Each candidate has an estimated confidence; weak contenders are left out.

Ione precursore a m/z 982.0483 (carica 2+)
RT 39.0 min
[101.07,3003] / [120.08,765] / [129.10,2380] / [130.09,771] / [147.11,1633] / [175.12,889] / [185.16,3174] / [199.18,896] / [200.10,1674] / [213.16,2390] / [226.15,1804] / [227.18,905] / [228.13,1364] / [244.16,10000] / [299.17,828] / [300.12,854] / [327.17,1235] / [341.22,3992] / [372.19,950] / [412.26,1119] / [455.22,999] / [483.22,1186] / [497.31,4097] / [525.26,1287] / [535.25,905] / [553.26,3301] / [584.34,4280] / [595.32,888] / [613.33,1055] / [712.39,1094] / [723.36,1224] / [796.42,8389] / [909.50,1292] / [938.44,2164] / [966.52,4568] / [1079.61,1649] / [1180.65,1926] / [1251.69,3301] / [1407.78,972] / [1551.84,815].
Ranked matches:
* LVQAGSGVATLGLPDSPGVPK (confidence 0.99)
PTMs: none
Molecular formula: C87H147N23O28
Calculated mass: 1962.0786 Da
Mass error: +1.8 ppm
Precursor neutral mass: 1962.082 Da
Order not shown by the fragments: L1-V2, G5-S6, P14-D15, P17-V19
Annotation: 147.11 -> y1, 244.16 -> y2, 497.31 -> y5, 584.34 -> y6, 796.42 -> y8, 909.50 -> y9, 966.52 -> y10, 1079.61 -> y11, 1180.65 -> y12, 1251.69 -> y13, 1407.78 -> y15, 1551.84 -> y17, 213.16 -> b2, 341.22 -> b3, 412.26 -> b4, 613.33 -> b7, 712.39 -> b8, 129.10 -> y1-H2O, 130.09 -> y1-NH3, 226.15 -> y2-H2O, 595.32 -> b7-H2O, 185.16 -> a2, 200.10 -> int QA, 228.13 -> int VQ, 299.17 -> int VQA, 300.12 -> int PDS, 553.26 -> int PDSPGV, 101.07 -> immonium Q

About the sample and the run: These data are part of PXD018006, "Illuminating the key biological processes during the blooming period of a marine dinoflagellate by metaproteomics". Species of origin: Prorocentrum donghaiense. Sample conditions: material: cells (field phytoplankton); setting: coastal sea, dinoflagellate bloom area; extract: tryptic peptides, high-pH reversed-phase fraction. The proteins had been digested by trypsin. Acquisition details: instrument Q Exactive HF, fragmentation HCD.